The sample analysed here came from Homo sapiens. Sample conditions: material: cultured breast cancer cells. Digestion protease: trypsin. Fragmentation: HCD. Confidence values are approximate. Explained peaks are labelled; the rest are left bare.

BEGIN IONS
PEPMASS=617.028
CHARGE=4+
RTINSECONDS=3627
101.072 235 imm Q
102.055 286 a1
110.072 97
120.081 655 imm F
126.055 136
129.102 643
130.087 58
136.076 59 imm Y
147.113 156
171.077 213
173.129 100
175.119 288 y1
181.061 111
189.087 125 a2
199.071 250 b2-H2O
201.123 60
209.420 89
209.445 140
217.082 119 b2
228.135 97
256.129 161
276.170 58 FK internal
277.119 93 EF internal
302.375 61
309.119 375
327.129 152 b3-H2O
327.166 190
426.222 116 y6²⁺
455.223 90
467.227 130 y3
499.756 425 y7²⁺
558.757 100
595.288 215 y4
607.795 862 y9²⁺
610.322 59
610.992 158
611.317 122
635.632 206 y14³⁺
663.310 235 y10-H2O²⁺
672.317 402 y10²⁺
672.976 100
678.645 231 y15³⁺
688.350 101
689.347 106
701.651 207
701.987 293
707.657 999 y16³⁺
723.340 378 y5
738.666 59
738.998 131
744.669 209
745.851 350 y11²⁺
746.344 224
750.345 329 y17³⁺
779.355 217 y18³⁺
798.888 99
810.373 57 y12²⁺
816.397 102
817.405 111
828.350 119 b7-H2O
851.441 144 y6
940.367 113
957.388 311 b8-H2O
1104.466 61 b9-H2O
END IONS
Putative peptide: ESQSEREEFESEFKQQYER (prob. 99%)
Modifications: none | Chemical formula: C104H153N29O41 | Theoretical neutral mass: 2464.0779 Da | Explained intensity: 62% | Backbone bonds with an ion: 15 of 18 | Neutral mass: 2464.083 Da